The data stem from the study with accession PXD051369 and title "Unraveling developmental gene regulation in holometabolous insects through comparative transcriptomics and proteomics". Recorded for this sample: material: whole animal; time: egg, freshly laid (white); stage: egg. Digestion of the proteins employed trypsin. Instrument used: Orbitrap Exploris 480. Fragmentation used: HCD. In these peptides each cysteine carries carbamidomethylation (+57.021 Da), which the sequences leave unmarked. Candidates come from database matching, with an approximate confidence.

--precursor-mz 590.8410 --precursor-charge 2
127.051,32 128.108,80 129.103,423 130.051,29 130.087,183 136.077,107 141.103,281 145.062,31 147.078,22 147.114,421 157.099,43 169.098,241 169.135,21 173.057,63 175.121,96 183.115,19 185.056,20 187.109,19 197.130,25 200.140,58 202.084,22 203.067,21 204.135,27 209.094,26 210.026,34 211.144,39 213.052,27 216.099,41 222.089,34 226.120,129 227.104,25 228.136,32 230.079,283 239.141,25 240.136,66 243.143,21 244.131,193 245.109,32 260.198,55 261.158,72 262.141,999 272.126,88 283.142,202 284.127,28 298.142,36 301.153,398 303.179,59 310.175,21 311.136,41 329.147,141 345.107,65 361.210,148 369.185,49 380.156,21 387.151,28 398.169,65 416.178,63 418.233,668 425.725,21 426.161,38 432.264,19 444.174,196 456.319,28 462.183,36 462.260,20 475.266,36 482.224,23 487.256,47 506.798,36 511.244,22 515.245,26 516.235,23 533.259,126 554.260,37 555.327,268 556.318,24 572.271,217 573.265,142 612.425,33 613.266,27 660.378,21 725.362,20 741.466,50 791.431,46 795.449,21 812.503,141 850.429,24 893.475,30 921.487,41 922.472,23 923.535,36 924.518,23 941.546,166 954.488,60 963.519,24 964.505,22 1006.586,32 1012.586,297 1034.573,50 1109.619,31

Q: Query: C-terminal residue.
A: Lysine, i.e. K.

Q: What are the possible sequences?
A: APAEAERPVLK
Probability: 99%
Close rivals: n/a

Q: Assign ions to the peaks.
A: 147.114 [y1], 260.198 [y2], 456.319 [y4], 612.425 [y5], 741.466 [y6], 812.503 [y7], 941.546 [y8], 1012.586 [y9], 506.798 [y9++], 555.327 [y10++], 169.098 [b2], 240.136 [b3], 725.362 [b7], 921.487 [b9], 1034.573 [b10], 129.103 [y1-H2O], 130.087 [y1-NH3], 923.535 [y8-H2O], 924.518 [y8-NH3], 141.103 [a2], 272.126 [int. AEA], 298.142 [int. PAE]

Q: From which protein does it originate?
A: Glycogen debranching enzyme (A0A8R2R4E8), residues 396 to 406; the same sequence is also encoded elsewhere (other genes: 1).